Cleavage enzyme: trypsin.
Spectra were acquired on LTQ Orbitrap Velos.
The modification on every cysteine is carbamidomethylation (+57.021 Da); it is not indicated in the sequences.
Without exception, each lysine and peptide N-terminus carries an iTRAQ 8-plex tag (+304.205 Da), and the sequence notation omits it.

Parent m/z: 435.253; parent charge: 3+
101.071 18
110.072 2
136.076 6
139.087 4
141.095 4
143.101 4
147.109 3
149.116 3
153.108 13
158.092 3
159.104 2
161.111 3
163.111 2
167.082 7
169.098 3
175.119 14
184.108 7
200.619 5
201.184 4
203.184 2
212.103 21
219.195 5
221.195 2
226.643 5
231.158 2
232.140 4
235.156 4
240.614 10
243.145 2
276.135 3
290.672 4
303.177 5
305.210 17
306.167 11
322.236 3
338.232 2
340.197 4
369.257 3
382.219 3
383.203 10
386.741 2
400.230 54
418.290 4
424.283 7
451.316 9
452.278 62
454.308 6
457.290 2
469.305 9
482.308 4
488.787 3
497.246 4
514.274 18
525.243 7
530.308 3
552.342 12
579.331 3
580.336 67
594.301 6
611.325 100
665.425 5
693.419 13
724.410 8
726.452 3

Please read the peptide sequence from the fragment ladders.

Precursor (3+) at m/z 435.253: neutral mass 1302.737 Da.

We read the y series from the C-terminus, starting from water plus a proton (19.018):
y1 175.119: +156.101 = R
y2 232.140: +57.021 = G
y3 303.177: +71.037 = A
y4 400.230: +97.053 = P
y5 514.274: +114.044 = N
y6 611.325: +97.051 = P
y7 724.410: +113.085 = L/I
Taking the last y ion from MH+ leaves 579.33 = a gap (could be F + Q, after taking off the terminal +304.21, in either order)

b ladder, starting at 1.007 for a proton, read from the N-terminus:
b1 452.278: +451.271 = F with the terminal +304.21
b2 580.336: +128.058 = Q
b3 693.419: +113.083 = L/I

Assigned peptide FQLPNPAGR, theoretical mass 1302.735 Da. The masses do not tell L from I, so that choice is not read from the ladders.

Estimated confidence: 0.99
Interpreted peaks: y1 at 175.12; y2 at 232.14; y3 at 303.18; y4 at 400.23; y4(2+) at 200.62; y5 at 514.27; y6 at 611.33; y6(2+) at 306.17; y7 at 724.41; b1 at 452.28; b2 at 580.34; b3 at 693.42; y1-17 at 158.09; y4-18 at 382.22; y4-17 at 383.20; y5-17 at 497.25; y6-17 at 594.30; a1 at 424.28; a2 at 552.34; a3 at 665.43; int. PA at 169.10; int. PN-28 at 184.11; int. PN at 212.10; imm(Q) at 101.07; intact tag at 305.21